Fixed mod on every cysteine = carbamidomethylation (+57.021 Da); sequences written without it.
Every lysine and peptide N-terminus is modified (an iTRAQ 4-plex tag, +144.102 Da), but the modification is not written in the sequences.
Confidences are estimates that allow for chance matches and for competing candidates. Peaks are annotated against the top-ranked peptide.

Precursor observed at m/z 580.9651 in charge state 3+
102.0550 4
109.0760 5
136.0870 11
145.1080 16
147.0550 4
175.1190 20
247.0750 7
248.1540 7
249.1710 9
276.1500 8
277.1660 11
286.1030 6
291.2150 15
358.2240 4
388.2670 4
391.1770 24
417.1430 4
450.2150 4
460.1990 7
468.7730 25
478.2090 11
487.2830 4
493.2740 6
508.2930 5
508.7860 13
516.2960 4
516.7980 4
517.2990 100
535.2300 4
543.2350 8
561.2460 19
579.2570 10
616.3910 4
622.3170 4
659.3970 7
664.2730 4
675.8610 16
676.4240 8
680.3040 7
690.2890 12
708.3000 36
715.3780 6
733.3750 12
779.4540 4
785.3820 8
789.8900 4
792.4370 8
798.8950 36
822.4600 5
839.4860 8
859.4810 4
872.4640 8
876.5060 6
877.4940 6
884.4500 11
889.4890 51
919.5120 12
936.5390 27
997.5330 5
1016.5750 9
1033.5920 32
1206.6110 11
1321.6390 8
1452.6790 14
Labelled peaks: no assignments
Match: unidentified
Neutral mass: 1739.873 Da

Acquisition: This one is from Mus musculus. Conditions of this sample: material: sperm; itraq mix: Cmtm4 knockout and wild type. Digest: trypsin. Measurements were performed with Q Exactive as the instrument.